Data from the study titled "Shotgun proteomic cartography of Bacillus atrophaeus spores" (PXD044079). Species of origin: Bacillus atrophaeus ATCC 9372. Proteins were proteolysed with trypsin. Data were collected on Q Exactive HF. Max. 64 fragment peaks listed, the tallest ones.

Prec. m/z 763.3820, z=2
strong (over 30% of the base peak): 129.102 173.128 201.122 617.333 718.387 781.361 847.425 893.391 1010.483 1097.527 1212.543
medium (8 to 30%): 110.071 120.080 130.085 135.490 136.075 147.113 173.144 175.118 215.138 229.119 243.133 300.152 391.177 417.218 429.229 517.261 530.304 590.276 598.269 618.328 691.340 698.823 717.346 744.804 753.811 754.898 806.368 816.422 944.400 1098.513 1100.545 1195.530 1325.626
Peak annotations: immonium Y at 136.075, a2 at 173.128, y1 at 175.118, b2 at 201.122, int ID at 229.119, y3 at 417.218, b4 at 429.229, y4 at 530.304, y10-NH3(2+) at 598.269, y5 at 617.333, y6 at 718.387, y7 at 847.425, y8 at 1010.483, y9 at 1097.527, y10 at 1212.543, y11 at 1325.626
Peptide: SLIDSYETSLNQR (prob. 99%)
Formula: C64H104N18O25